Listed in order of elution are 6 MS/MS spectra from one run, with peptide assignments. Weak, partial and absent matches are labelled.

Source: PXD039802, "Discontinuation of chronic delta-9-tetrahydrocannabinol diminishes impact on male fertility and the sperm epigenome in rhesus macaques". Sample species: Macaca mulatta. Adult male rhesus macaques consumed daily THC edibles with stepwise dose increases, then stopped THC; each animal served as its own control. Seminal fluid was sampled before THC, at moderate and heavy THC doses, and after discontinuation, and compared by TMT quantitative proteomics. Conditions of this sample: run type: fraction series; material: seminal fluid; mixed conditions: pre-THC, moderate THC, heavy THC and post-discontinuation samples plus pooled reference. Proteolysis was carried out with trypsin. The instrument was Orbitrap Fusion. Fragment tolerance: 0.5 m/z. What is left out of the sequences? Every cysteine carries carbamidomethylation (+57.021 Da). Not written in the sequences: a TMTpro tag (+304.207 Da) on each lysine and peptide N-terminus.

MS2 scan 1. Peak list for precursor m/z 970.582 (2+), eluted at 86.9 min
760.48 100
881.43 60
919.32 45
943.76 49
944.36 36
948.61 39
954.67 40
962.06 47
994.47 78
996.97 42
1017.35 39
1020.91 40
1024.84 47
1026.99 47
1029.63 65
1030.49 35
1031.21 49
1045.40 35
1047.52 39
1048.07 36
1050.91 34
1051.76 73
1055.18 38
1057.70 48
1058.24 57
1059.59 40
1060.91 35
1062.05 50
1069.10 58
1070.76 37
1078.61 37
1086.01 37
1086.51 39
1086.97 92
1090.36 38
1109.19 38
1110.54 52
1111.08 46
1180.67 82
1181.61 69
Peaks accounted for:
ion	m/z
b4	760.48
y5	881.43
y6	994.47
b6	1059.59
y7	1180.67
y7+i	1181.61
Best match: QTLIWLSSQQK
Estimated confidence: 0.30
Also possible: anything else - 0.70

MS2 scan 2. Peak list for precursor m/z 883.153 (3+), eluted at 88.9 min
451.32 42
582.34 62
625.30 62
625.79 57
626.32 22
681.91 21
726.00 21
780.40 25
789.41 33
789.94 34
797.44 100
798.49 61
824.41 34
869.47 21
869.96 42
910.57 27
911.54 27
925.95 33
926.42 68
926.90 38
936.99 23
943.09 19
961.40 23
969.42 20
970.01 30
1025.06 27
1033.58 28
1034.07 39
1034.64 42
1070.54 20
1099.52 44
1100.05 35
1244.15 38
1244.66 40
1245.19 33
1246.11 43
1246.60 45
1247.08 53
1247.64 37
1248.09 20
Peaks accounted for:
ion	m/z
y1	451.32
y2	582.34
b5^2	625.30
b6^2	681.91
y4-NH3 or b8-H2O^2	780.40
b8^2	789.94
y4	797.44
y4+i	798.49
b9^2	869.96
y5	910.57
b10^2	926.42
b11^2	970.01
b12^2	1033.58
y6	1070.54
b13^2	1099.52
Best match: KFSYDLSQCISQMK
Estimated confidence: 0.98
Mods: only the fixed ones
Formula: C99[13C]21H194N22[15N]6O33S2
Theoretical neutral mass: 2646.4331 Da
Matched intensity: 45%

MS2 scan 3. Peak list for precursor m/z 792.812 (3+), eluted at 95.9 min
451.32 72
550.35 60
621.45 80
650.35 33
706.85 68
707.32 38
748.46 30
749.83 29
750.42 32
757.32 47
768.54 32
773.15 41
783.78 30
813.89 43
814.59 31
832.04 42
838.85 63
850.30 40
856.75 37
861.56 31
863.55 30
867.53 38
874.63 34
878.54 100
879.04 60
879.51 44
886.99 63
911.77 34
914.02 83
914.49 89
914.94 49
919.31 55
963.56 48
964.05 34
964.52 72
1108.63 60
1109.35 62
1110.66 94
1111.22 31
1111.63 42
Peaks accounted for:
ion	m/z
y1	451.32
y2	550.35
y3	621.45
b5^2	650.35
b6^2	706.85
b7-H2O^2	748.46
y4	750.42
b7^2	757.32
b8^2	813.89
y5	863.55
b9^2	878.54
b10^2	914.49
b11^2	963.56
y6	964.52
Best match: WDKNFLTLEAVK
Estimated confidence: 0.98
Mods: only the fixed ones
Formula: C93[13C]21H181N19[15N]6O28
Theoretical neutral mass: 2375.4035 Da
Matched intensity: 40%

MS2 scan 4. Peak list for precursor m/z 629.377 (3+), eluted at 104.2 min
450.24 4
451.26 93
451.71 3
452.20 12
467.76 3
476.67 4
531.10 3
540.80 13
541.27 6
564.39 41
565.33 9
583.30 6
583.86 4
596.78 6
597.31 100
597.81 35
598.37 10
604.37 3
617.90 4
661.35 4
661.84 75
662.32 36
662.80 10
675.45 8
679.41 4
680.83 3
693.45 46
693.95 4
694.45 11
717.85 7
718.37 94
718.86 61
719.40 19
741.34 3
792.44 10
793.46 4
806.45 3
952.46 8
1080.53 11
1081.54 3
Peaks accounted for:
ion	m/z
y1	451.26
b5^2	476.67
b6^2	540.80
y2	564.39
y2+i	565.33
b7^2	597.31
y7^2	604.37
b3-H2O	661.35
b8^2	661.84
y3-H2O	675.45
b3	679.41
y3	693.45
b9^2	718.37
b4	792.44
b4+i	793.46
y4	806.45
b5	952.46
b6	1080.53
b6+i	1081.54
Best match: INFLCQIEIK
Estimated confidence: 0.98
Mods: only the fixed ones
Formula: C74[13C]14H146N16[15N]4O22S
Theoretical neutral mass: 1885.0992 Da
Matched intensity: 68%

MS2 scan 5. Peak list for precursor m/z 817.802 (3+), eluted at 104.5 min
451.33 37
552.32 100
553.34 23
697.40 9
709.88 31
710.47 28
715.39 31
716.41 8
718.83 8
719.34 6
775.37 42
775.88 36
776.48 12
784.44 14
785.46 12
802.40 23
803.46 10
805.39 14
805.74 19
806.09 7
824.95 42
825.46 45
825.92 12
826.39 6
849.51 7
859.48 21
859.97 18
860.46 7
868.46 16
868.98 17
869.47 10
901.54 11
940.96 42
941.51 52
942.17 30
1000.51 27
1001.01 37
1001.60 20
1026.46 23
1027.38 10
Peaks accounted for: none made
Best match: unknown

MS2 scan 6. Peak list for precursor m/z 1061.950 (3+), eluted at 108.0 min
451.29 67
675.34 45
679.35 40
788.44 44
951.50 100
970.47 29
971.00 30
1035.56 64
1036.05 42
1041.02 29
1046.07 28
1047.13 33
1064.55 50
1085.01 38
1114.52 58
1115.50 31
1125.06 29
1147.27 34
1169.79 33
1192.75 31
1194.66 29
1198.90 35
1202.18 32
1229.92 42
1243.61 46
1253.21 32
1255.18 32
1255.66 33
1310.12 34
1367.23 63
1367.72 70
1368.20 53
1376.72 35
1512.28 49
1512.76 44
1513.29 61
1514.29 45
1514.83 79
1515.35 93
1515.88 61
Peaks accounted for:
ion	m/z
y1	451.29
b3	675.34
y3	679.35
b4	788.44
b5	951.50
y5	970.47
b11^2	971.00
b12^2	1035.56
b6	1064.55
y7	1114.52
y7+i	1115.50
y15^2	1198.90
y8	1243.61
b16^2	1253.21
y16^2	1255.66
b17^2	1310.12
b18^2	1367.72
y18^2	1376.72
Best match: QLELYLPKFSIEGSYQLDK
Estimated confidence: 0.99
Mods: only the fixed ones
Formula: C130[13C]21H238N26[15N]6O41
Theoretical neutral mass: 3182.8049 Da
Matched intensity: 46%